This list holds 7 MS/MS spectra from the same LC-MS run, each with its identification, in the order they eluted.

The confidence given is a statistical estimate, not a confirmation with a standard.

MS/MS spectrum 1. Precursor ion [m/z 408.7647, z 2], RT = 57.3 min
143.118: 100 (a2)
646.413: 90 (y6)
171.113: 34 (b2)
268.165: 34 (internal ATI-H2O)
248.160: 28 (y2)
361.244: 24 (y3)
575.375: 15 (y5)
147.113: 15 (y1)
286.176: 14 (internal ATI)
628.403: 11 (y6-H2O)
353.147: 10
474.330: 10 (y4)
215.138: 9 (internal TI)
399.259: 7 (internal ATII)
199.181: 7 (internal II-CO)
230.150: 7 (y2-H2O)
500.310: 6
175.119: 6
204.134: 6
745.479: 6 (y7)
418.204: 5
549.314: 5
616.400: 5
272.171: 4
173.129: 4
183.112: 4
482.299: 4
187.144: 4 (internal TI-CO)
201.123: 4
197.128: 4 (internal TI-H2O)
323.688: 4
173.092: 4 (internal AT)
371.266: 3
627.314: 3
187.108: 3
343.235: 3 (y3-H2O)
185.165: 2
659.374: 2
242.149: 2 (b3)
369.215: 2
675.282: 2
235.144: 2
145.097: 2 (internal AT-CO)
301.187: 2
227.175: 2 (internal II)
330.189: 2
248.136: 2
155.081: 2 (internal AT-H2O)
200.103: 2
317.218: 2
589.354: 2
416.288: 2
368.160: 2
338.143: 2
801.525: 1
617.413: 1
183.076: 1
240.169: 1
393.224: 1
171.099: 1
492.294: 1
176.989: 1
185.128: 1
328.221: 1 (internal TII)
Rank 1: AVATIITK
How sure: confident
Lower-ranked matches: none close
Modifications: none | Matched intensity: 79% | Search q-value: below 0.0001 | Source protein: diguanylate cyclase (B9G79_03750, A0A1Z3N5Q5)

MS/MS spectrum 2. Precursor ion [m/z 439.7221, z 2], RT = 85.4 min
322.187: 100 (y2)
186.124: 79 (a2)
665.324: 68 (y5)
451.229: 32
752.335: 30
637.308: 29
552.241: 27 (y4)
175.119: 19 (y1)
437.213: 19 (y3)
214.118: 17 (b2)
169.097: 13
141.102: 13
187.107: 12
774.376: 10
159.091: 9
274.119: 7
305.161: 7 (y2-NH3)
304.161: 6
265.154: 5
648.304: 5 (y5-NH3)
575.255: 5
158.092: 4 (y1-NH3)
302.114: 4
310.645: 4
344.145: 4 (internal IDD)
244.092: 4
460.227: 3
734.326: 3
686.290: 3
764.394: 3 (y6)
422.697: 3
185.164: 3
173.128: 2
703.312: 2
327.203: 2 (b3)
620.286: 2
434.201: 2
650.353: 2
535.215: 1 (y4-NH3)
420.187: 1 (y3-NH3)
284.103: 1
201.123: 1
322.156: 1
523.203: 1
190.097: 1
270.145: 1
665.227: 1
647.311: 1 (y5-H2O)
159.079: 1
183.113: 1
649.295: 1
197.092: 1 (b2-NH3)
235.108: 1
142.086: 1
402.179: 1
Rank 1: NVIDDFR
How sure: confident
Lower-ranked matches: none close
Modifications: none | Matched intensity: 62% | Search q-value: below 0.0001
Probably co-isolated: GADWFER, 2+, precursor 440.70. Ions: b3 244.092, y2 304.161, y3 451.229, y4 637.308, y5 752.335

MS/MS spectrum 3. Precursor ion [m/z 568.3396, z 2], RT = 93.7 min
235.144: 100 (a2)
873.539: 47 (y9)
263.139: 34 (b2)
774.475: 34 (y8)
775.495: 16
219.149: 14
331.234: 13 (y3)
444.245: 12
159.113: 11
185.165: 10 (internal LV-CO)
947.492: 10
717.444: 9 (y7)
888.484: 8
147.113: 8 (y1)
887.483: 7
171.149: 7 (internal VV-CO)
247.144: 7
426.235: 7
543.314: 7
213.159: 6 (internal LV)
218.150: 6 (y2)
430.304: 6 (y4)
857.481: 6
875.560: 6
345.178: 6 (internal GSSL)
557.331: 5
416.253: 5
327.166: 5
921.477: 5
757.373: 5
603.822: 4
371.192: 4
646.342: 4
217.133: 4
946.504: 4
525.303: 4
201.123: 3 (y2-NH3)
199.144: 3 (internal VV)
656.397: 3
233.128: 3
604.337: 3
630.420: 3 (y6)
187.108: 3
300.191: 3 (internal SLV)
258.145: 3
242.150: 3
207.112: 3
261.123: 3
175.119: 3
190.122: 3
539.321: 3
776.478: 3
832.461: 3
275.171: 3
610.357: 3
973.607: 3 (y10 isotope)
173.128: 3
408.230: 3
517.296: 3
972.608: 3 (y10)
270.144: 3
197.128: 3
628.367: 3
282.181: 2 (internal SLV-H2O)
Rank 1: YVVGSSLVLAK
How sure: confident
Lower-ranked matches: none close
Modifications: none | Matched intensity: 58% | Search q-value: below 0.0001 | Source protein: Arginine N-succinyltransferase (B9G79_17640, A0A1Z3NCS0)

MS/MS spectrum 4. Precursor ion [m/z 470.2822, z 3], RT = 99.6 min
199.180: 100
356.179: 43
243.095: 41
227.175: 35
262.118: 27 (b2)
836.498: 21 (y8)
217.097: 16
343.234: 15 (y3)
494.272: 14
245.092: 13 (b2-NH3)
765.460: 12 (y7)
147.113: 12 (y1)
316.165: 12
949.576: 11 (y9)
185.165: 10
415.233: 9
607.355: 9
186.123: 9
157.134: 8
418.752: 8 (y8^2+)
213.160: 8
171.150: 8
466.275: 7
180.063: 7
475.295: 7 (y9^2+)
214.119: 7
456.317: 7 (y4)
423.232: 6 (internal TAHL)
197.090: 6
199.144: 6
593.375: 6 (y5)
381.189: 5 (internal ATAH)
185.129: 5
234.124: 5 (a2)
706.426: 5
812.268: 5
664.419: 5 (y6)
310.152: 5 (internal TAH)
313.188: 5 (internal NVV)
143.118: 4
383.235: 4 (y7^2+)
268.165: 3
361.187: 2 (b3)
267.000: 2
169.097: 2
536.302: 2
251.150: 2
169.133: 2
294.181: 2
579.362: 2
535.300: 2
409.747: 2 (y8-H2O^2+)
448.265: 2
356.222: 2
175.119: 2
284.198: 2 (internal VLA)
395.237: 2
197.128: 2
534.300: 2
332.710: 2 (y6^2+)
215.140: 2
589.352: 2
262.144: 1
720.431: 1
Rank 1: FNVVLATAHLPVK
How sure: confident
Lower-ranked matches: none close
Modifications: none | Matched intensity: 30% | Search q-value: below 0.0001 | Source protein: Pyridoxal phosphate biosynthetic protein (B9G79_00080, A0A1Z3N3W7)

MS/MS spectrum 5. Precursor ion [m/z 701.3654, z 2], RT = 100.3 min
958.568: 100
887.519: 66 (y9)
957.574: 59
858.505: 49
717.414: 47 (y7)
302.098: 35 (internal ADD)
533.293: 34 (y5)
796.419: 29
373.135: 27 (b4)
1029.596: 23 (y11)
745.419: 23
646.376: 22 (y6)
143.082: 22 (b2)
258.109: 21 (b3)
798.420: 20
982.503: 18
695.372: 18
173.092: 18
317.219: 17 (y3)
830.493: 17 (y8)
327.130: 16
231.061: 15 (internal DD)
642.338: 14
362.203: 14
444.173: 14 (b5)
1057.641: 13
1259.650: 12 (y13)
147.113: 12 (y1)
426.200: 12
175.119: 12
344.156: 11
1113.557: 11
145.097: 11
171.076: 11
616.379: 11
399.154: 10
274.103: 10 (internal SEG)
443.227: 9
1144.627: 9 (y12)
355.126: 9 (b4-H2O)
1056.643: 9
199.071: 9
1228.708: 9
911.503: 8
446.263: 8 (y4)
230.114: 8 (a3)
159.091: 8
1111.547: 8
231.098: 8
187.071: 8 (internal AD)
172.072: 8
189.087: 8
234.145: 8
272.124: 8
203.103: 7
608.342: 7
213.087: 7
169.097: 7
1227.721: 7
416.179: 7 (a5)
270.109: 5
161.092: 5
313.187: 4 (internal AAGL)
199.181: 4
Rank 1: AADDAAGLAISEGLK
How sure: confident
Lower-ranked matches: none close
Modifications: none | Matched intensity: 42% | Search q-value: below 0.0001
Probably co-isolated: TAGNVVIEQSLLR, 2+, precursor 700.40. Ions: b2 173.092, y1 175.119, b4 344.156, b5 443.227, y5 616.379, y6 745.419, y7 858.505, y8 957.574, y9 1056.643

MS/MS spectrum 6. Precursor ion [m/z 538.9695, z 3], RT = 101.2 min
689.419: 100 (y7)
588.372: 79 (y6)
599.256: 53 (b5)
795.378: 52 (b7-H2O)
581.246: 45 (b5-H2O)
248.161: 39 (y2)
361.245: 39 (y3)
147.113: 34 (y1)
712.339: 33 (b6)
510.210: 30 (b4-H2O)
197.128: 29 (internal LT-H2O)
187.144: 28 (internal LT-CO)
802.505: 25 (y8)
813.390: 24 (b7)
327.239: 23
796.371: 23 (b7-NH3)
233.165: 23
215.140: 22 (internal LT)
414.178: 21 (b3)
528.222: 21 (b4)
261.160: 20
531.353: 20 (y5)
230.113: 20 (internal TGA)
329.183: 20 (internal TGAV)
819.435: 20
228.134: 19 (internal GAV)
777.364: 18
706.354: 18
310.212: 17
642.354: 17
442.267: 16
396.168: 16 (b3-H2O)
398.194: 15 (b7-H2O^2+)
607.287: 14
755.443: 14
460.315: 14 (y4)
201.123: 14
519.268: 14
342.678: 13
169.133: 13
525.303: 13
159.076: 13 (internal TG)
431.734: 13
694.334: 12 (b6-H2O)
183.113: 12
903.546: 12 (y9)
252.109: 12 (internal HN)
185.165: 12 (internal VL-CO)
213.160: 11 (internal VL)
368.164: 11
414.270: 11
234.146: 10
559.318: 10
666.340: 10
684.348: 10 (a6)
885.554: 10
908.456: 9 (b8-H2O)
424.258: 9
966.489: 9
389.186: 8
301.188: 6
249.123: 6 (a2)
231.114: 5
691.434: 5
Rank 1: EFHNALTLTGAVLTK
How sure: fairly confident
Lower-ranked matches: none close
Modifications: none | Matched intensity: 70% | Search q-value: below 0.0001 | Source protein: Signal recognition particle receptor FtsY (ftsY, A0A1Z3NAD6)

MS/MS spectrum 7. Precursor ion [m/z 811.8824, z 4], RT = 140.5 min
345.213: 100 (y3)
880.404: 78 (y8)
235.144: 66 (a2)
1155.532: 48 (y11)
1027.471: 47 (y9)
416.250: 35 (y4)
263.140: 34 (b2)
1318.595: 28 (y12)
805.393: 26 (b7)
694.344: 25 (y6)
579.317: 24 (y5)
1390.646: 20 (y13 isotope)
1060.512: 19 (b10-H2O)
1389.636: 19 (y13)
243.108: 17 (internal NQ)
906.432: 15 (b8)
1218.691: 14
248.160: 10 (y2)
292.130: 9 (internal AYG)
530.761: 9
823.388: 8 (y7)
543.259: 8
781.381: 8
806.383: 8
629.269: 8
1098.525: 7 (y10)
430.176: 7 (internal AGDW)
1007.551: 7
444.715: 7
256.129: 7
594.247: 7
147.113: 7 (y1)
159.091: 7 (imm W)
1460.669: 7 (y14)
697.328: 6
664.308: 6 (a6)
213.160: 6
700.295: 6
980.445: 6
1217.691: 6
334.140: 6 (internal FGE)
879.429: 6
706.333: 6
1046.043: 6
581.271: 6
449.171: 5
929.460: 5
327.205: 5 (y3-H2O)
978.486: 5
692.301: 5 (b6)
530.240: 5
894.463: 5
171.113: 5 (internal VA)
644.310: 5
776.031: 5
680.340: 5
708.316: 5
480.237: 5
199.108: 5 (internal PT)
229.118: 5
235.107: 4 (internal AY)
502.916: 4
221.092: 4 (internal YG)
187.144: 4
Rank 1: YVAGDWLTATLSTYNQAAYGAFGEDYAPTK
How sure: confident
Lower-ranked matches: none close
Modifications: none | Matched intensity: 78% | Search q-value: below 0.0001 | Source protein: Porin (Bd0425, Q6MQN6)

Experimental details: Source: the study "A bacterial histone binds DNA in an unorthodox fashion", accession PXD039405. Enzymatic digestion was performed using trypsin. Spectra were acquired by HCD fragmentation.